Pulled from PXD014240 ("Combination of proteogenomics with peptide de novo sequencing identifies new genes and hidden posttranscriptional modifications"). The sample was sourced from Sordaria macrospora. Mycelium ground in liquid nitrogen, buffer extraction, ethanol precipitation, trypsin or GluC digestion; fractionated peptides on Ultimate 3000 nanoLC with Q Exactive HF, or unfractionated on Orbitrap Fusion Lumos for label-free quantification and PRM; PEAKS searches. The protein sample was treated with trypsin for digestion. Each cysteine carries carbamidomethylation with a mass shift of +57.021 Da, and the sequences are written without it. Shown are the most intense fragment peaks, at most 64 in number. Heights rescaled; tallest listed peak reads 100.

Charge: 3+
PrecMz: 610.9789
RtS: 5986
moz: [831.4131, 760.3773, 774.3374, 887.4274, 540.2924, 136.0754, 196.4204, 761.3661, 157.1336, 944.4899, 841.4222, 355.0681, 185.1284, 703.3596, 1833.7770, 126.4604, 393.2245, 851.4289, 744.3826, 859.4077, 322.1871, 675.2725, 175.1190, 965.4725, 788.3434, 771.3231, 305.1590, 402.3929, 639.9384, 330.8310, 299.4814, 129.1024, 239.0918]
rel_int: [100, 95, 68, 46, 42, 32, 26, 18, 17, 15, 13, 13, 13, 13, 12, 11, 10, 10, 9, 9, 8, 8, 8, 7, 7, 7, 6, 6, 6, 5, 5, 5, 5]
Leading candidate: VPSGNFGDILAGYFAFR
Match confidence: confident
PTMs: none
Formula: C87H123N21O23
Theoretical neutral mass: 1829.9101 Da
Precursor mass error: +2.6 ppm
Explained intensity: 72%
Organism: Sordaria macrospora
Termini: one end was not made by the enzyme
Fragment matches:
175.12: y_1 +R
322.19: y_2 +F
393.22: y_3 +A
540.29: y_4 +F
703.36: y_5 +Y
760.38: y_6 +G
831.41: y_7 +A
944.49: y_8 +L
774.34: b_8
887.43: b_9 +I
305.16: y_2-17
157.13: internal-LA-28
185.13: internal-LA
136.08: imm(Y)